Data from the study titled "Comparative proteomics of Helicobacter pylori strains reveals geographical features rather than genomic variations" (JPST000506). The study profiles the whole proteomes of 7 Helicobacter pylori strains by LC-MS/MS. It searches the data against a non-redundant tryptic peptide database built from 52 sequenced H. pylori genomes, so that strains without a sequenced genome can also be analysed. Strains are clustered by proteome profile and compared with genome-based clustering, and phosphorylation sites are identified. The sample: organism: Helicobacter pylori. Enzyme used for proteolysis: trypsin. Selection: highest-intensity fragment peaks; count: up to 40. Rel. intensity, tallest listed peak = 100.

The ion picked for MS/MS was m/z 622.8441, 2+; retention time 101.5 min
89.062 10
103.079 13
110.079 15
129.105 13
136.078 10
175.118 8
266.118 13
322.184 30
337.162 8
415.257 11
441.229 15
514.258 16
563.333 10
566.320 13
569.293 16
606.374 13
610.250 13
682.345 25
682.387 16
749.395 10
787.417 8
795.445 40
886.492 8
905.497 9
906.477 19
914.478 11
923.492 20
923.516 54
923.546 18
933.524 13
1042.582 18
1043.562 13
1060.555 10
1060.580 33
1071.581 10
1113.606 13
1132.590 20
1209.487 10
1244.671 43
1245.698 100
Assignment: IAHQLLQEHR
Estimated confidence: 0.99
Formula: C54H89N19O15
Calculated monoisotopic mass: 1243.6786 Da
Mass error: -3.9 ppm
Matched intensity: 31%
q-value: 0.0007
Protein: Dephospho-CoA kinase (coaE, O25502)
Position in protein: 37-46
Species: Helicobacter pylori
Order not shown by the fragments: I1-A2, L6-Q7
Labelled peaks: y1 = 175.118, b3 = 322.184, AHQ internal = 337.162, y3 = 441.229, b5 = 563.333, y6 = 795.445, y7-H2O = 905.497, y7-NH3 = 906.477, y7 = 923.516, b8 = 933.524, y8 = 1060.555, y9-H2O = 1113.606